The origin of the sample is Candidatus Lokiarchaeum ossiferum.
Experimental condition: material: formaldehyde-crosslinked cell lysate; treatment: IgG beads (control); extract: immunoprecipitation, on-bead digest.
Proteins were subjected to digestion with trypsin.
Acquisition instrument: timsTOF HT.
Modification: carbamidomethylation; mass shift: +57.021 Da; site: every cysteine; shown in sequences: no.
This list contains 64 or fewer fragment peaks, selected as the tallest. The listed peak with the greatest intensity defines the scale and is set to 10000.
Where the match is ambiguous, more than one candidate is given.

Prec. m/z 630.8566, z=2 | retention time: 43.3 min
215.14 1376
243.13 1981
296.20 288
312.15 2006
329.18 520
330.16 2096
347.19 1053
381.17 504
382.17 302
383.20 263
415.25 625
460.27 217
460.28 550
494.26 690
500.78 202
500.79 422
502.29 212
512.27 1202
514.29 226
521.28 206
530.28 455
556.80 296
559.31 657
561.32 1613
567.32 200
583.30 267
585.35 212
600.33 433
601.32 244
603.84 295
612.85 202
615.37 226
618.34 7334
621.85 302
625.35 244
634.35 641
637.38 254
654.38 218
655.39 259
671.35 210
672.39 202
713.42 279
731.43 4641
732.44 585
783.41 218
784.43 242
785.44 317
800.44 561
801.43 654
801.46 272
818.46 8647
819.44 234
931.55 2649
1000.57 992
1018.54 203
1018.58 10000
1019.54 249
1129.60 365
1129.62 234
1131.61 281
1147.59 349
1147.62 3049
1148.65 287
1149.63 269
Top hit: IESLSLGTIEAK
Confidence in the match: 99%
Molecular formula: C55H97N13O20 | Mass error: +1.1 ppm | Matched intensity: 82% | Bond coverage: 9 of 11 | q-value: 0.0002 | Protein: Uncharacterized protein (NEF87_002058, A0ABY6HQJ0) | Protein positions: 385-396 | Protein's organism: Candidatus Lokiarchaeum | Neutral mass: 1259.699 Da | Order not shown by the fragments: E10-K12
Fragment matches: 215.14 [a2], 243.13 [b2], 312.15 [b3-18], 329.18 [y3-18], 330.16 [b3], 347.19 [y3], 460.27 [y4], 500.79 [y10-18(2+)], 502.29 [a5], 512.27 [b5-18], 530.28 [b5], 561.32 [y5], 600.33 [y6-18], 601.32 [y6-17], 618.34 [y6], 621.85 [precursor-18(2+)], 625.35 [b6-18], 713.42 [y7-18], 731.43 [y7], 800.44 [y8-18], 801.43 [b8], 818.46 [y8], 931.55 [y9], 1000.57 [y10-18], 1018.58 [y10], 1129.62 [y11-18], 1147.62 [y11]